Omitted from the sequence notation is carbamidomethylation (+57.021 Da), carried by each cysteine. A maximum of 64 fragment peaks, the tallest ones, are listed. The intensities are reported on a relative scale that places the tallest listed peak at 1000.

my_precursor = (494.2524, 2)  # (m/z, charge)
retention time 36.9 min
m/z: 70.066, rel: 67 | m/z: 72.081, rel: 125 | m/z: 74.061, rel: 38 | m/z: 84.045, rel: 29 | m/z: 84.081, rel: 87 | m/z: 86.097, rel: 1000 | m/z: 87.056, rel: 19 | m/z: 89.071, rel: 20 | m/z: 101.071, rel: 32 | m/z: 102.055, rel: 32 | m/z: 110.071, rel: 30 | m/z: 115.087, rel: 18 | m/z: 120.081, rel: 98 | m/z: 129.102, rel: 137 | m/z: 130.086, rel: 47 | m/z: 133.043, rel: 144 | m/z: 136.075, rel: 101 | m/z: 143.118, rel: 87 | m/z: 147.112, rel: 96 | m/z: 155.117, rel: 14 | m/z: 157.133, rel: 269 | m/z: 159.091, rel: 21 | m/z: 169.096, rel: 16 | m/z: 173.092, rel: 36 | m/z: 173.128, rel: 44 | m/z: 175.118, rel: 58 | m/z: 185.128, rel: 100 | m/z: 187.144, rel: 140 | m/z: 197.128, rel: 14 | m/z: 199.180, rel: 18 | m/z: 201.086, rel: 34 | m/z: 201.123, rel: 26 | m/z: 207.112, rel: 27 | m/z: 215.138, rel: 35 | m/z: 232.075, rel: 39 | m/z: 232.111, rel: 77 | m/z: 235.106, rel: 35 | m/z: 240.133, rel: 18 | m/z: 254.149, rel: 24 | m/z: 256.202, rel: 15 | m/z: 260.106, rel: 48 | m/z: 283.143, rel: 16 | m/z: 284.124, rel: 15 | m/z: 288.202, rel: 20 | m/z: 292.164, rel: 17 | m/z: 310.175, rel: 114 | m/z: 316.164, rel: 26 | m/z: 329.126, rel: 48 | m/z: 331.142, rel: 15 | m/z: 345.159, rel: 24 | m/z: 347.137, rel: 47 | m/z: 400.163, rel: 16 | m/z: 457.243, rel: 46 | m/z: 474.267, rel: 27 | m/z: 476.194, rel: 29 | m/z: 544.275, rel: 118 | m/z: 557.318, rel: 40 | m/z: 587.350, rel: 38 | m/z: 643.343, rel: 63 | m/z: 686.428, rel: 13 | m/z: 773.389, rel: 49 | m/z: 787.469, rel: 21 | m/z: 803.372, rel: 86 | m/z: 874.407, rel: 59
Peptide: LACVSFYK
Certainty: 99%
PTMs: only the fixed ones; Elemental formula: C46H70N10O12S; Precursor error: +0.7 ppm; Cleavages seen: 7 of 7; Protein match: Ornithine cyclodeaminase (PTTT1_LOCUS48547, A0A8J9X9H9); Location: 98-105; Organism: Phaeodactylum tricornutum; Order not shown by the fragments: none
Ion assignments: 147.112 -> y1+, 310.175 -> y2+, 457.243 -> y3+, 544.275 -> y4+, 643.343 -> y5+, 803.372 -> y6+, 874.407 -> y7+, 185.128 -> b2+, 345.159 -> b3+, 129.102 -> y1-H2O+, 130.086 -> y1-NH3+, 292.164 -> y2-H2O+, 157.133 -> a2+, 207.112 -> int. SF-CO, 232.075 -> int. AC, 232.111 -> int. CV-CO, 235.106 -> int. SF, 260.106 -> int. CV, 329.126 -> int. CVS-H2O, 331.142 -> int. ACV, 347.137 -> int. CVS, 72.081 -> imm V, 84.081 -> imm K-NH3, 86.097 -> imm L/I, 120.081 -> imm F, 133.043 -> imm C(cam), 136.075 -> imm Y

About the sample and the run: Taxon: Phaeodactylum tricornutum. Experimental condition: material: cells. The sample was digested using trypsin. The mass spectrometer was Q Exactive Plus.